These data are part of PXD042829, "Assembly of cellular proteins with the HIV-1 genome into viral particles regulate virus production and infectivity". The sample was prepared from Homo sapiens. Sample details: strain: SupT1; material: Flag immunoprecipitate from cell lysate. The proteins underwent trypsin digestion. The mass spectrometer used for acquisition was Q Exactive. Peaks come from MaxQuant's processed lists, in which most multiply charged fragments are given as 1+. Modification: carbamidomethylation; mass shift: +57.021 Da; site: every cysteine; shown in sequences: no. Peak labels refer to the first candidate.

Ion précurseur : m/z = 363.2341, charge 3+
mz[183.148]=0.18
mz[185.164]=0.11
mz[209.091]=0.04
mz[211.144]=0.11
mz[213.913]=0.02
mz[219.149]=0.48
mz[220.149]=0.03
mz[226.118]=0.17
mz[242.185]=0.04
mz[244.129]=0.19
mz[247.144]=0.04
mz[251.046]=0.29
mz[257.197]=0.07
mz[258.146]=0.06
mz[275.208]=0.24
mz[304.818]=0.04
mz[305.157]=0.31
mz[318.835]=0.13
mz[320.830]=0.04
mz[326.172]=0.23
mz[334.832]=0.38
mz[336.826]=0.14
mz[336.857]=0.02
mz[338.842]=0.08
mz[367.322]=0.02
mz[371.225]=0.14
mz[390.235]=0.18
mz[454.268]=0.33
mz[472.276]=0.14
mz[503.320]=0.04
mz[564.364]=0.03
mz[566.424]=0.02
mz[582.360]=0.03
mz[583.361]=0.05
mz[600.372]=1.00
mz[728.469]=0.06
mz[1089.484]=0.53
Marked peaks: y2 at 275.208; y3 at 390.235; y4 at 503.320; y5 at 600.372; y6 at 728.469; b2 at 247.144; y2-H2O at 257.197; y5-H2O at 582.360; a2 at 219.149; internal PID at 326.172; internal KPID at 454.268
Best hit: FVIKPIDKK (0.99)
Formula: C53H90N12O12
Error: +0.3 ppm
Observed mass: 1086.680 Da
Order taken from the database: F1-V2